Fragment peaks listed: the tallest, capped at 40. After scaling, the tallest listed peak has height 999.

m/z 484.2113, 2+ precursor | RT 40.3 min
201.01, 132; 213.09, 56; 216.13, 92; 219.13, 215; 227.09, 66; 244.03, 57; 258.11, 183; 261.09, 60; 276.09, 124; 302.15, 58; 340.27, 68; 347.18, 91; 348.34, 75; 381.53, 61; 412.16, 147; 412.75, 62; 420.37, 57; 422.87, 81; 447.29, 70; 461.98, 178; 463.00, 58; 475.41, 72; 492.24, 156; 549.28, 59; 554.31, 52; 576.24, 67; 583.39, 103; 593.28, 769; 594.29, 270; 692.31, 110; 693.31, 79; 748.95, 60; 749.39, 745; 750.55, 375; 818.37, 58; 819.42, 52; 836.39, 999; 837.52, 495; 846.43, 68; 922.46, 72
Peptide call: MSGGGGSQSSL (95%)
Mods: none
Molecular formula: C36H62N12O17S
Intensity explained: 53%
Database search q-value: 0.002
Observed mass: 966.408 Da
Peptide ends: one end was not made by the enzyme
Order taken from the database: S7-L11
Fragment annotation:
201.01, 132 (b2-H2O); 213.09, 56 (?); 216.13, 92 (?); 219.13, 215 (b2 or y2); 227.09, 66 (?); 244.03, 57 (?); 258.11, 183 (b3-H2O); 261.09, 60 (?); 276.09, 124 (b3); 302.15, 58 (?); 340.27, 68 (?); 347.18, 91 (?); 348.34, 75 (?); 381.53, 61 (?); 412.16, 147 (?); 412.75, 62 (?); 420.37, 57 (?); 422.87, 81 (?); 447.29, 70 (b6); 461.98, 178 (?); 463.00, 58 (?); 475.41, 72 (prec-H2O^2); 492.24, 156 (?); 549.28, 59 (?); 554.31, 52 (?); 576.24, 67 (?); 583.39, 103 (?); 593.28, 769 (?); 594.29, 270 (?); 692.31, 110 (y8); 693.31, 79 (?); 748.95, 60 (?); 749.39, 745 (y9); 750.55, 375 (y9+i); 818.37, 58 (?); 819.42, 52 (?); 836.39, 999 (y10); 837.52, 495 (y10+i); 846.43, 68 (?); 922.46, 72 (?)

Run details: Species sampled: Arabidopsis thaliana. Sample details: genotype: DCS6 overexpression (YFP tag); treatment: immunoprecipitation bait DCS6 (YFP tag). Proteins were cut into peptides with trypsin. Instrument: Orbitrap Fusion (fragmentation by HCD). Expect fragment mass errors of up to 0.5 m/z.